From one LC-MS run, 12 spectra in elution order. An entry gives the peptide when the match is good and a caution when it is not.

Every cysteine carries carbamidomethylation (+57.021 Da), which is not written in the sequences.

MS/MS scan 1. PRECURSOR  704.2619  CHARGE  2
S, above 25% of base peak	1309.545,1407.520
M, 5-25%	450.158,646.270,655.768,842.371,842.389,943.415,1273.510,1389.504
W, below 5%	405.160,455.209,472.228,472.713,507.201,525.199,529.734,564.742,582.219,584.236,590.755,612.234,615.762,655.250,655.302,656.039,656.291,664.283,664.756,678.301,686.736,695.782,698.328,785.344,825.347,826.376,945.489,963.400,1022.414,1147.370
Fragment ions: 698.328 = y6, 785.344 = y7, 842.371 = y8, 943.415 = y9, 529.734 = y10^2, 1147.370 = b11, 825.347 = y8-NH3, 525.199 = b6-H3PO4, 612.234 = b7-H3PO4, 582.219 = b12-H3PO4^2, 1407.520 = parent
Peptide call: (-17.03)-QAS(+79.97)DTGSNDAHNK
P(correct): 0.90
Explained intensity: 40%
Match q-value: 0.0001
Measured neutral mass: 1406.509 Da

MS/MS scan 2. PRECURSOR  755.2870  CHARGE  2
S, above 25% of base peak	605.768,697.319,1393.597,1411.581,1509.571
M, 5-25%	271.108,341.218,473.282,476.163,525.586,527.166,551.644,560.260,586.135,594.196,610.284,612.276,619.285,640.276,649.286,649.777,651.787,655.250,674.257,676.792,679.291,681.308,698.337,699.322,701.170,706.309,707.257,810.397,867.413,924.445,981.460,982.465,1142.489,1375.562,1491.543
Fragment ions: 610.284 = y6, 697.319 = y7, 810.397 = y8, 867.413 = y9, 924.445 = y10, 981.460 = y11, 586.135 = b5, 679.291 = y7-H2O, 605.768 = y13-H3PO4^2, 649.286 = y14-H3PO4^2, 271.108 = b3-H3PO4, 706.309 = parent-H3PO4^2, 1509.571 = parent
Peptide call: NSS(+79.97)CGGGISSSSSSR
P(correct): 0.80
Close rivals: NS(+79.97)SCGGGISSSSSSR, probability 0.20
The site of the modification is ambiguous.
Measured neutral mass: 1508.559 Da

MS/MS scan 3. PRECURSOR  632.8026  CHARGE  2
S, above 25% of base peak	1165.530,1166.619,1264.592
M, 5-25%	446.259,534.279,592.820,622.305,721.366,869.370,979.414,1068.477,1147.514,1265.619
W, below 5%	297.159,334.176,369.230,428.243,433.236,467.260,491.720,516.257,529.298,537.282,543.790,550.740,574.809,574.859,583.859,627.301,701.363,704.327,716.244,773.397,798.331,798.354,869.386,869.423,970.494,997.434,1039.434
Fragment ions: 446.259 = y4, 798.331 = y7, 869.370 = y8, 997.434 = y9, 1068.477 = y10, 1165.530 = y11, 467.260 = b5, 428.243 = y4-H2O, 529.298 = y5-H3PO4, 979.414 = y9-H2O, 970.494 = y10-H3PO4, 1147.514 = y11-H2O, 534.279 = y11-H3PO4^2, 721.366 = b8-H3PO4, 1264.592 = parent
Peptide call: VPAQANGT(+79.97)PTTK
P(correct): 0.99
Explained intensity: 67%
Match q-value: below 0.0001
Measured neutral mass: 1263.591 Da

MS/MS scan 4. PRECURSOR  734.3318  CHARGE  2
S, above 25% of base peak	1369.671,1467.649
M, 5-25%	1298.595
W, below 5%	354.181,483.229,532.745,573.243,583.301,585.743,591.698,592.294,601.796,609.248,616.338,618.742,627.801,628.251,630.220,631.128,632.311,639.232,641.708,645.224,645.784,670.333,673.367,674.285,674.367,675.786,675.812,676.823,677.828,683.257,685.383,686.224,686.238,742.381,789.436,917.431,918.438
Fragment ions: 616.338 = y5, 673.367 = y6, 917.431 = y8, 592.294 = y11-H2O^2, 675.786 = y12-H2O^2, 354.181 = b4-H3PO4, 1467.649 = parent
Peptide call: VS(+79.97)QGVEDGPDTKR
P(correct): 0.90
Explained intensity: 18%
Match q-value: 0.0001
Measured neutral mass: 1466.649 Da

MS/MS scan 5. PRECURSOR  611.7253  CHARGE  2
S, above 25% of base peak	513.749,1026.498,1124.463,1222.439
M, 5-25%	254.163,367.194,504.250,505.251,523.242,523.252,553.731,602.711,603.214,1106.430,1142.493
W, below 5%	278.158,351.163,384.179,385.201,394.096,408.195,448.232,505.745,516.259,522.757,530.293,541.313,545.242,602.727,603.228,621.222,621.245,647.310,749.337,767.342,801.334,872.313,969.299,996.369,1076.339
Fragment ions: 278.158 = y2, 504.250 = y4, 969.299 = y7, 254.163 = b2, 385.201 = b3, 1076.339 = b8, 367.194 = b3-H2O, 621.222 = b5-H3PO4, 602.711 = parent-H2O^2, 603.214 = parent-NH3^2, 1222.439 = parent
Peptide call: RPMS(+79.97)S(+79.97)PEMK
P(correct): 0.90
Explained intensity: 41%
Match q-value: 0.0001
Measured neutral mass: 1221.436 Da

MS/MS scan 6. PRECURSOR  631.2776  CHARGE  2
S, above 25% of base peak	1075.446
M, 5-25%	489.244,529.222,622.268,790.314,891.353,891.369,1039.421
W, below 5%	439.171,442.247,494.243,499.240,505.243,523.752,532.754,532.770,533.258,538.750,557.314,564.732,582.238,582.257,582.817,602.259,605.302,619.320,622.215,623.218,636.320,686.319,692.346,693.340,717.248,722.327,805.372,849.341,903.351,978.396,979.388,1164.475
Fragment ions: 439.171 = y3, 790.314 = y6, 891.353 = y7, 978.396 = y8, 1075.446 = y9, 722.327 = b7, 442.247 = y4-H3PO4, 605.302 = y5-H3PO4, 489.244 = y9-H3PO4^2, 529.222 = y9-H2O^2, 532.754 = y10-H3PO4^2, 805.372 = b8-H2O, 622.268 = parent-H2O^2, 533.258 = y10-H3PO4^2+i
Peptide call: VSPSTSYTPS(+79.97)R
P(correct): 0.55
Close rivals: VSPSTSYT(+79.97)PSR, probability 0.40
The site of the modification is ambiguous.
Measured neutral mass: 1260.541 Da

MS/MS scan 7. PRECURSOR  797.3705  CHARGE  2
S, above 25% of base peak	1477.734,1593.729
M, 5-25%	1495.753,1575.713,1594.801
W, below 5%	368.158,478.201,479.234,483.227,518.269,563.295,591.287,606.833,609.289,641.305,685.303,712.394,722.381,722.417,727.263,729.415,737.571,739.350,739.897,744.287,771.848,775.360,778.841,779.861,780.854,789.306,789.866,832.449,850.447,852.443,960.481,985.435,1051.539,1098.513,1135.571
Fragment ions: 744.287 = y6, 985.435 = y8, 1098.513 = y9, 368.158 = b3, 609.289 = b5, 722.381 = b6, 850.447 = b7, 727.263 = y6-NH3, 478.201 = b4-H2O, 591.287 = b5-H2O, 960.481 = b8-H2O, 1593.729 = parent
Peptide call: EHTQLLQQSS(+79.97)SQK
P(correct): 0.35
Close rivals: EHTQLLQQSSS(+79.97)QK, probability 0.25; EHTQLLQQS(+79.97)SSQK, probability 0.25
The site of the modification is ambiguous.
Measured neutral mass: 1592.726 Da

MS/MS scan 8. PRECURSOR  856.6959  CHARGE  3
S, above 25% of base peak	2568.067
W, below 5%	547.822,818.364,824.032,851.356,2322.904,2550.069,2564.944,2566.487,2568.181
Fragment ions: no assignments
Peptide call: no peptide assigned
Measured neutral mass: 2567.066 Da

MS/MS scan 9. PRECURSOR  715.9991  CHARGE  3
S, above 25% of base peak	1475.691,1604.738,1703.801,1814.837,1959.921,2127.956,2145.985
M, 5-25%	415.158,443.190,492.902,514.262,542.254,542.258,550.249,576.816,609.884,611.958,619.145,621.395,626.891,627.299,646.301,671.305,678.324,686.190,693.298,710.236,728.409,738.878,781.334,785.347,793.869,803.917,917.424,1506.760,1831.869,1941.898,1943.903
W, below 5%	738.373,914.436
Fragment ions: 1475.691 = y13, 1604.738 = y14, 1703.801 = y15, 1831.869 = y16, 1959.921 = y17, 443.190 = b4, 542.258 = b5, 671.305 = b6, 693.298 = y6-NH3, 1506.760 = y14-H3PO4, 793.869 = y14-H2O^2, 1814.837 = y16-NH3, 1941.898 = y17-H2O, 514.262 = a5, 2145.985 = parent
Peptide call: DAQQVEPEGQEKPS(+79.97)PATVR
P(correct): 0.80
Close rivals: DAQQVEPEGQEKPSPAT(+79.97)VR, probability 0.05
The site of the modification is ambiguous.
Measured neutral mass: 2144.975 Da

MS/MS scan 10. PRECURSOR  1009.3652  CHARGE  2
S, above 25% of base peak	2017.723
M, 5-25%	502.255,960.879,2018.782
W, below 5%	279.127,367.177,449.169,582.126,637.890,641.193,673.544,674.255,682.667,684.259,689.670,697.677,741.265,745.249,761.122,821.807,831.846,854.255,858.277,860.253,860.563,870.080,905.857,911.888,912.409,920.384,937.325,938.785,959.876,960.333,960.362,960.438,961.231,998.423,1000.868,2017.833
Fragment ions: 502.255 = y4, 367.177 = b4, 960.362 = parent-H3PO4^2, 1000.868 = parent-NH3^2, 2017.723 = parent
Peptide call: GHTAS(+79.97)ES(+79.97)DEQQWPEEK
P(correct): 0.50
Close rivals: GHT(+79.97)ASES(+79.97)DEQQWPEEK, probability 0.05; anything else, probability 0.45
The site of the modification is ambiguous.
Measured neutral mass: 2016.716 Da

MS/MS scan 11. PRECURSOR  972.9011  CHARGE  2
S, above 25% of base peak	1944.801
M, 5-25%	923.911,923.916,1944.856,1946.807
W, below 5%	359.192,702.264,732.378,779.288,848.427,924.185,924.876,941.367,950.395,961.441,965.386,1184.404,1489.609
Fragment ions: 732.378 = y6, 961.441 = y8, 359.192 = b3, 923.916 = parent-H3PO4^2, 1944.801 = parent
Peptide call: KETES(+79.97)EAEDNLDDLEK
P(correct): 0.55
Close rivals: anything else, probability 0.45
Measured neutral mass: 1943.788 Da

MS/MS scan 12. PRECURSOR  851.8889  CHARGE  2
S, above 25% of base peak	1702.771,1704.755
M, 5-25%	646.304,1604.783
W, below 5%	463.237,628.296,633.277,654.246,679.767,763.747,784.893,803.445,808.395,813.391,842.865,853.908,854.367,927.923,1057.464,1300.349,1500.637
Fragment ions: 646.304 = y6, 1057.464 = b9, 628.296 = y6-H2O, 1702.771 = parent
Peptide call: RSSGFIS(+79.97)ELPSEEGK
P(correct): 0.35
Close rivals: RSS(+79.97)GFISELPSEEGK, probability 0.15; RS(+79.97)SGFISELPSEEGK, probability 0.15; anything else, probability 0.35
The site of the modification is ambiguous.
Measured neutral mass: 1701.763 Da

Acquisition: Sampled organism(s): Homo sapiens. Recorded for this sample: strain: HEK293T; material: cell lysate; extract: TiO2 phosphopeptide enrichment; genotype: GFP only (control). Proteins were subjected to digestion with trypsin.